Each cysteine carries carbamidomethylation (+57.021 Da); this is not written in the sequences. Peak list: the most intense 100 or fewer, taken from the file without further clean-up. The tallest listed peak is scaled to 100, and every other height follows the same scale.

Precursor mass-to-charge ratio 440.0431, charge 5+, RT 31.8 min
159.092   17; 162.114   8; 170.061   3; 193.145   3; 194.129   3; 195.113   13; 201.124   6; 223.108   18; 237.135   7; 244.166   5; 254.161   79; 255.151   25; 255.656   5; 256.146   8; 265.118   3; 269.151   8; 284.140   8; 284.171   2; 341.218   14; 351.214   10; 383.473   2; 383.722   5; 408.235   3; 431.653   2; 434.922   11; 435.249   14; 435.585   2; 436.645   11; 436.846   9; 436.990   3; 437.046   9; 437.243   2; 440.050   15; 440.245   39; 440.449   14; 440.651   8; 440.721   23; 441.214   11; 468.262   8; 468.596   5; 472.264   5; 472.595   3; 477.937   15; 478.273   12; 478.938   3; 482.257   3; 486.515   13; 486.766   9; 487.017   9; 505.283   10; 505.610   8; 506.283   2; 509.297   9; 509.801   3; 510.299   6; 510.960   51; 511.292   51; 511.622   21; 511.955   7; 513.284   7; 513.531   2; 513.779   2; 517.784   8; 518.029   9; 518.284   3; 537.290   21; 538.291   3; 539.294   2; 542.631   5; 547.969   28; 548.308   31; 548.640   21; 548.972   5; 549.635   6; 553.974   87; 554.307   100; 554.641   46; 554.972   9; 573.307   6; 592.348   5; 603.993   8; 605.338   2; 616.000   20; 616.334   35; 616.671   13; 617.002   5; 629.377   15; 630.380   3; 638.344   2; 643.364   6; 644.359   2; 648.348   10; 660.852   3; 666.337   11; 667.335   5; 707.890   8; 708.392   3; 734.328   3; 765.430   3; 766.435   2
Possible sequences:
#1 RPPWEVEGARPRPGRNPPK	99%
Modifications: none
Intensity explained: 59%
Backbone bonds with an ion: 8 of 18
From protein: Transcriptional repressor NF-X1 (NFX1, Q12986)
Residues: 245-263
Species: Homo sapiens
Order not shown by the fragments: R1-P2, G8-N16, P18-K19
Fragment annotation: 159.092 immonium W; 195.113 int PP; 237.135 b2-17; 244.166 y2; 254.161 b2; 256.146 int PW-28; 269.151 b4^2; 284.140 int PW; 341.218 y3; 351.214 b3; 408.235 int PRPG; 434.922 y12^3; 477.937 y13^3; 478.273 y13^3+i; 509.297 a4; 510.299 a4+i; 510.960 y14^3; 511.292 y14^3+i; 511.622 y14^3+2i; 511.955 y14^3+3i; 537.290 b4; 538.291 b4+i; 553.974 y15^3; 554.307 y15^3+i; 554.641 y15^3+2i; 554.972 y15^3+3i; 616.000 y16^3; 616.334 y16^3+i; 616.671 y16^3+2i; 617.002 y16^3+3i; 638.344 a5; 643.364 y12-17^2; 648.348 y17^3; 666.337 b5; 667.335 b5+i; 707.890 y13-17^2; 708.392 y13-17^2+i

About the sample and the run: The sample was prepared from Homo sapiens. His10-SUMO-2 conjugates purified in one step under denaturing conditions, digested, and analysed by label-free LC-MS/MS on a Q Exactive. Conditions of this sample: strain: U2OS; extract: His10-SUMO-2 conjugate purification (denaturing). Proteins were proteolysed with trypsin. Ions fragmented via HCD.